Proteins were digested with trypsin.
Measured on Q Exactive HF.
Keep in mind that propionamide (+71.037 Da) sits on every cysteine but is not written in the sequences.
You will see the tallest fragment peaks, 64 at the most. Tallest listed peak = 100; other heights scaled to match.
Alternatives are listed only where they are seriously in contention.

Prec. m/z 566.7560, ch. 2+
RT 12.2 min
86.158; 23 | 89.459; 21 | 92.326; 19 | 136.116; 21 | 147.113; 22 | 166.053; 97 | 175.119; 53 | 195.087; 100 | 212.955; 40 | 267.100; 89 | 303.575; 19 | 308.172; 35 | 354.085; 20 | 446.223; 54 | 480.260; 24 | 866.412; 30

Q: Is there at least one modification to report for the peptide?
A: Yes, namely oxidation on M11.

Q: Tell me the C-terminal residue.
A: M (methionine).

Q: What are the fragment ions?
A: y1 +M(ox) at 166.053, y2 +T at 267.100, b2 +GH at 195.087, b3 +I at 308.172, b5 +TA at 480.260, b9 at 866.412

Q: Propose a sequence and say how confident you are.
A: GHITAGSNQTM(ox)
Match confidence: firm, 99%

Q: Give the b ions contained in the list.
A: b2, b3, b5 and b9.

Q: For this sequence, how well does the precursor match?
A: Error in ppm: -0.4 (calculated m/z 566.7562).